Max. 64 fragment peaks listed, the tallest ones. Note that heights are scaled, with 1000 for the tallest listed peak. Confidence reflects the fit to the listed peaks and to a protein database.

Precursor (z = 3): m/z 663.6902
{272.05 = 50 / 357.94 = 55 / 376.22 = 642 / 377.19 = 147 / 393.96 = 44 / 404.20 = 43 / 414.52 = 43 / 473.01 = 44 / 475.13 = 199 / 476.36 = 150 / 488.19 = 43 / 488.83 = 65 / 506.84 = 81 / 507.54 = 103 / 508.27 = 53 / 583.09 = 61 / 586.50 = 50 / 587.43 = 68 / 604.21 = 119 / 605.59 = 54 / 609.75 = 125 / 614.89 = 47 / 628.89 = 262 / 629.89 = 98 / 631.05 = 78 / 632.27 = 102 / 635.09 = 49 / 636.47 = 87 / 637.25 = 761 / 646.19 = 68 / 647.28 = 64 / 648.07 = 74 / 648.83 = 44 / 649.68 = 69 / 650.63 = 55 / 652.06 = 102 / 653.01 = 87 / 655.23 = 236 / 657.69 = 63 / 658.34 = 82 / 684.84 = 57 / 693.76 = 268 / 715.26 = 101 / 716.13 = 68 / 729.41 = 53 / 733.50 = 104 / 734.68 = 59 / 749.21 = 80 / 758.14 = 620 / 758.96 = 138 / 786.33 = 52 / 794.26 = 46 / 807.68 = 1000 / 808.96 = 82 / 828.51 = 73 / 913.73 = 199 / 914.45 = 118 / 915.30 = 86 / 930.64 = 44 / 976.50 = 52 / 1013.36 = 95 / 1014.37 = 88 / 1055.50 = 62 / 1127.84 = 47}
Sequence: (tmt)-EVQEAQVNEEEVK(tmt) - high, 99%
Modified residues: a TMT 6/10/11-plex tag on the N-terminus and a TMT 6/10/11-plex tag on K13; Monoisotopic mass: 1988.0468 Da; Precursor mass error: +1.0 ppm; Intensity explained: 46%; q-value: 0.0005; Observed mass: 1988.049 Da; Residues whose order the peaks leave open: E1-E4, N8-E9
Peak annotations:
{272.05 = 50 "n/a" / 357.94 = 55 "n/a" / 376.22 = 642 "y1" / 377.19 = 147 "y1 M+1" / 393.96 = 44 "n/a" / 404.20 = 43 "n/a" / 414.52 = 43 "n/a" / 473.01 = 44 "n/a" / 475.13 = 199 "y2" / 476.36 = 150 "n/a" / 488.19 = 43 "n/a" / 488.83 = 65 "y6²⁺" / 506.84 = 81 "n/a" / 507.54 = 103 "b7²⁺" / 508.27 = 53 "n/a" / 583.09 = 61 "n/a" / 586.50 = 50 "n/a" / 587.43 = 68 "n/a" / 604.21 = 119 "y3" / 605.59 = 54 "n/a" / 609.75 = 125 "n/a" / 614.89 = 47 "n/a" / 628.89 = 262 "b9²⁺ or y9-H2O²⁺" / 629.89 = 98 "n/a" / 631.05 = 78 "n/a" / 632.27 = 102 "n/a" / 635.09 = 49 "n/a" / 636.47 = 87 "n/a" / 637.25 = 761 "n/a" / 646.19 = 68 "n/a" / 647.28 = 64 "n/a" / 648.07 = 74 "n/a" / 648.83 = 44 "n/a" / 649.68 = 69 "n/a" / 650.63 = 55 "n/a" / 652.06 = 102 "n/a" / 653.01 = 87 "n/a" / 655.23 = 236 "n/a" / 657.69 = 63 "n/a" / 658.34 = 82 "n/a" / 684.84 = 57 "n/a" / 693.76 = 268 "n/a" / 715.26 = 101 "b4" / 716.13 = 68 "n/a" / 729.41 = 53 "n/a" / 733.50 = 104 "y4" / 734.68 = 59 "y4 M+1" / 749.21 = 80 "n/a" / 758.14 = 620 "b11²⁺" / 758.96 = 138 "n/a" / 786.33 = 52 "b5" / 794.26 = 46 "n/a" / 807.68 = 1000 "b12²⁺" / 808.96 = 82 "n/a" / 828.51 = 73 "n/a" / 913.73 = 199 "n/a" / 914.45 = 118 "b6" / 915.30 = 86 "b6 M+1" / 930.64 = 44 "n/a" / 976.50 = 52 "y6" / 1013.36 = 95 "b7" / 1014.37 = 88 "n/a" / 1055.50 = 62 "n/a" / 1127.84 = 47 "n/a"}

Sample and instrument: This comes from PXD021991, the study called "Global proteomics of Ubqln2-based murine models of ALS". Species listed for the study: Homo sapiens and Mus musculus. Digestion was done with trypsin. The data were collected using CID fragmentation. Fragments were measured at unit resolution, so match them within 0.5 m/z.